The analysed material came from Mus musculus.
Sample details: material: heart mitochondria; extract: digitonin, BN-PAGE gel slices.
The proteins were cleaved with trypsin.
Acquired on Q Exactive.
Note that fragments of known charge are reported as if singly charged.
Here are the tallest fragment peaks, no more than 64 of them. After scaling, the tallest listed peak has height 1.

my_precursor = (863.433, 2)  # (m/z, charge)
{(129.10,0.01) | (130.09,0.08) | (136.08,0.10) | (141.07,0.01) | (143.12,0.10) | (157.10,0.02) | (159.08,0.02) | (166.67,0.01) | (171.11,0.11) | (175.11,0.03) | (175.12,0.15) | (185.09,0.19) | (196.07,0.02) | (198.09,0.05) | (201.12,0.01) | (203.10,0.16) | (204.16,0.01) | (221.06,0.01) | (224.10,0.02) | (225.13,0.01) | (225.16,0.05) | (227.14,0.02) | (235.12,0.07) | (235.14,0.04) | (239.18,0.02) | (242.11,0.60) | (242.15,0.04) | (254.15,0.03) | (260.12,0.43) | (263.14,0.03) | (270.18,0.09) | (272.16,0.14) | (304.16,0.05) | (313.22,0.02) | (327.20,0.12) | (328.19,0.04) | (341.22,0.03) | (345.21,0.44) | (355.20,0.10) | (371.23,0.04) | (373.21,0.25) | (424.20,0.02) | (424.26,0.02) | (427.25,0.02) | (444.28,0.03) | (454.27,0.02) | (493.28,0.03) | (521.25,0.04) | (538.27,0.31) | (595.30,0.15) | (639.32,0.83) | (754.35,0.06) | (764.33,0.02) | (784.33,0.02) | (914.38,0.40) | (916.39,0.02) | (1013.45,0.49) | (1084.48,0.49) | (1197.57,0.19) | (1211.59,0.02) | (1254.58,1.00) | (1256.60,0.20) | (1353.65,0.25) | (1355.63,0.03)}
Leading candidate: TTGLVGLAVC(cam)DTPHER, very strong, 99%
Modified residues: carbamidomethylation on C10; Calculated monoisotopic mass: 1724.8516 Da; Share of listed intensity explained: 87%; Cleavages seen: 13 of 15; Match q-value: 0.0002; Taxon: Mus musculus; Measured neutral mass: 1724.851 Da; Stretches of unproven order: P13-H14
Marked peaks: [(175.12, "y(1)"), (304.16, "y(2)"), (538.27, "y(4)"), (639.32, "y(5)"), (754.35, "y(6)"), (914.38, "y(7)"), (1013.45, "y(8)"), (1084.48, "y(9)"), (1197.57, "y(10)"), (1254.58, "y(11)"), (1353.65, "y(12)"), (203.10, "b(2)"), (260.12, "b(3)"), (373.21, "b(4)"), (424.20, "y(3)-NH3"), (521.25, "y(4)-NH3"), (185.09, "b(2)-H2O"), (242.11, "b(3)-H2O"), (355.20, "b(4)-H2O"), (454.27, "b(5)-H2O"), (175.11, "a(2)"), (345.21, "a(4)"), (129.10, "internal-VG-CO"), (141.07, "internal-TG-H2O"), (143.12, "internal-GL-CO"), (157.10, "internal-VG"), (159.08, "internal-TG"), (171.11, "internal-GL"), (235.12, "internal-PH"), (242.15, "internal-GLA"), (254.15, "internal-TGL-H2O"), (270.18, "internal-GLV"), (272.16, "internal-TGL"), (327.20, "internal-GLVG"), (341.22, "internal-VGLA"), (371.23, "internal-TGLV")]